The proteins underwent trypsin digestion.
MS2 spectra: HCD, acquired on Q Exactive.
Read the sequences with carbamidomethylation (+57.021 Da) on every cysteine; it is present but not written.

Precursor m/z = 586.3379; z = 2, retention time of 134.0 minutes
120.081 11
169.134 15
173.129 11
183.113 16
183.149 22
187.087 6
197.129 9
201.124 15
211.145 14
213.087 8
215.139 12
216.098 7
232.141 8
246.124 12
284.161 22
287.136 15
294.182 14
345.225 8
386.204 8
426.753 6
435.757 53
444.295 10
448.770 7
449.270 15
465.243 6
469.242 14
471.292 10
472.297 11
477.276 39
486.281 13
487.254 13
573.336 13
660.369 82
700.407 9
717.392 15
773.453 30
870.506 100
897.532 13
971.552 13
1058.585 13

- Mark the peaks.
  232.141  y2 +GR
345.225  y3 +I
444.295  y4 +V
573.336  y5 +E
660.369  y6 +S
773.453  y7 +L
870.506  y8 +P
435.757  y8++
971.552  y9 +T
486.281  y9++
1058.585  y10 +S
201.124  b2 +LS
426.753  y8-H2O++
477.276  y9-H2O++
183.113  b2-H2O
284.161  b3-H2O
173.129  a2
183.149  int(PL-CO)
211.145  int(PL)

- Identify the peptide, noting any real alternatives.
  LSTPLSEVIGR
Confidence in the match: very strong
Other possibilities: none found

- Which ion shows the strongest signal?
  Peak at m/z 870.506, assigned y8: the last 8 residues (PLSEVIGR), charge 1+.

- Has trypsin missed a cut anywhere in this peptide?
  No.